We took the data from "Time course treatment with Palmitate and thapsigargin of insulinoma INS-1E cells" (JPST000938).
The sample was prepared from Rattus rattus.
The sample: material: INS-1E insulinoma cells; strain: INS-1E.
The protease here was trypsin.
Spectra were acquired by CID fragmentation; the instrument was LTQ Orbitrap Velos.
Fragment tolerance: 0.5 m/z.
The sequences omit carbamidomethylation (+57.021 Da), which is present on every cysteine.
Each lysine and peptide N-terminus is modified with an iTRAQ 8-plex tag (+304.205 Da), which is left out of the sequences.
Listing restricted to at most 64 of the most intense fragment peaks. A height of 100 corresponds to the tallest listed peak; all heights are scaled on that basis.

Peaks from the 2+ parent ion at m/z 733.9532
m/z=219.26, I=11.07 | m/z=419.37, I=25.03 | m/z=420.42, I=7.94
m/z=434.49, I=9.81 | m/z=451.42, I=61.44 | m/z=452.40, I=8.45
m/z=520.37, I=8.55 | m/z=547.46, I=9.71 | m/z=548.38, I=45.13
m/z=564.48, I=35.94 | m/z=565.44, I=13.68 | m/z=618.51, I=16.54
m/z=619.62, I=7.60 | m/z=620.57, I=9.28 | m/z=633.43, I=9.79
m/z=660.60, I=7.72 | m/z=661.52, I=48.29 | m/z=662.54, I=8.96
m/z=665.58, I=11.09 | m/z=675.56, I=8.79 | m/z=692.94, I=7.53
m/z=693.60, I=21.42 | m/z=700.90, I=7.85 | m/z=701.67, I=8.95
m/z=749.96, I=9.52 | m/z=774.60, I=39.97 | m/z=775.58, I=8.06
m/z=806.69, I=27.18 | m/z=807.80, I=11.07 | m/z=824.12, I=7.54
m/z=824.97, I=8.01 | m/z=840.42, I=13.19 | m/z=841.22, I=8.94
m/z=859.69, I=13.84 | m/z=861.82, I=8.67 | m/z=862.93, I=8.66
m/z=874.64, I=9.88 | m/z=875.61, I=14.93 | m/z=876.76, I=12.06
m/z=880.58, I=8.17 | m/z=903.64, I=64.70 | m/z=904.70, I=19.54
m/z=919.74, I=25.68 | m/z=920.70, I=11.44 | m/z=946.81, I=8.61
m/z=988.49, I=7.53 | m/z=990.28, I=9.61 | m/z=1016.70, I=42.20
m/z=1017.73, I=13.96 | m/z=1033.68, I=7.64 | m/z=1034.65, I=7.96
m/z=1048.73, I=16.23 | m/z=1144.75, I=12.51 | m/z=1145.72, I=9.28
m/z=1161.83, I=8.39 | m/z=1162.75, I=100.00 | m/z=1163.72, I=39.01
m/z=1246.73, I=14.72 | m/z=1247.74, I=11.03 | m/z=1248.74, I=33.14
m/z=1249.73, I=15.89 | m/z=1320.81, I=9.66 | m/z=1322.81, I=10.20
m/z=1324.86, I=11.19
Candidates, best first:
- NELLEIK (0.50)
- NEILELK (0.50)
The I/L forms fit the peaks equally well.
Labelled peaks under the best match: 419.37 is b1 | 420.42 is b1 isotope | 434.49 is y1-NH3 | 451.42 is y1 | 452.40 is y1 isotope | 520.37 is a2 | 547.46 is y2-NH3 | 548.38 is b2 | 564.48 is y2 | 565.44 is y2 isotope | 633.43 is a3 | 661.52 is b3 | 662.54 is b3 isotope | 675.56 is y3-H2O | 693.60 is y3 | 774.60 is b4 | 775.58 is b4 isotope | 806.69 is y4 | 807.80 is y4 isotope | 875.61 is a5 | 903.64 is b5 | 904.70 is b5 isotope | 919.74 is y5 | 920.70 is y5 isotope | 1016.70 is b6 | 1017.73 is b6 isotope | 1048.73 is y6